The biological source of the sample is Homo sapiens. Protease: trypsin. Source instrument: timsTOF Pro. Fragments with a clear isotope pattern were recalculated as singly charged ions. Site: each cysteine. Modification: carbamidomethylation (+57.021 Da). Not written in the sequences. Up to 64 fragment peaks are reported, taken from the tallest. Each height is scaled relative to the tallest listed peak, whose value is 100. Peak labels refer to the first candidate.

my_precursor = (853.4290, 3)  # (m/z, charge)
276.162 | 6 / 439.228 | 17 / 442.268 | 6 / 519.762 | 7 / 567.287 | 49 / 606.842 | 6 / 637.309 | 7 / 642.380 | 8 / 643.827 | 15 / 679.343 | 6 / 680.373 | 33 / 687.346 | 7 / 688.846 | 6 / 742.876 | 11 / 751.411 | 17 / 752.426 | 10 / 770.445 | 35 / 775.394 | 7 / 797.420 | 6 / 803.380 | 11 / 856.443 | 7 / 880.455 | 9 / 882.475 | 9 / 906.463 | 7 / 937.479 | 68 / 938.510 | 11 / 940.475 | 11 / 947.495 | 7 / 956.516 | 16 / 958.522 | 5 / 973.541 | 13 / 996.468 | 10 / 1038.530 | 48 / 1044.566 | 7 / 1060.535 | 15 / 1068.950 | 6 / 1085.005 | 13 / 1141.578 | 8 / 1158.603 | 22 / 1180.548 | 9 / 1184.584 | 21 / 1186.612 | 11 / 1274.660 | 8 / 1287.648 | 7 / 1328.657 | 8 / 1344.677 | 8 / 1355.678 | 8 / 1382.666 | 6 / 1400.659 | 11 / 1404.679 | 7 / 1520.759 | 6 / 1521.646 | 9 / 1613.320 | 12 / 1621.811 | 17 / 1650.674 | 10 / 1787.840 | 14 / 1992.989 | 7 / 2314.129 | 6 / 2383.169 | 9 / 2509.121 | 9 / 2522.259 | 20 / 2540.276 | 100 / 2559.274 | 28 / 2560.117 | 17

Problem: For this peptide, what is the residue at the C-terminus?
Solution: Arginine [R].

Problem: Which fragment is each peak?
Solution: 276.162 y2 +TR | 439.228 y3 +Y | 567.287 y4 +Q | 680.373 y5 +L | 751.411 y6 +A | 880.455 y7 +E | 937.479 y8 +G | 1038.530 y9 +T | 519.762 y9(2+) | 643.827 y11(2+) +TF | 1400.659 y13 +GG | 442.268 b4 | 642.380 b6 +SL | 770.445 b7 +Q | 956.516 b8 +W | 1158.603 b10 +MA | 687.346 b13(2+) +GGT | 1520.759 b14 +F | 1621.811 b15 +T | 1060.535 b20(2+) | 1382.666 y13-H2O | 752.426 b7-H2O | 938.510 b8-H2O | 1141.578 b10-NH3 | 1355.678 b13-H2O

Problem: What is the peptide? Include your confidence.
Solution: EAIKSLQWMAGGTFTGEALQYTR
Reliability: confident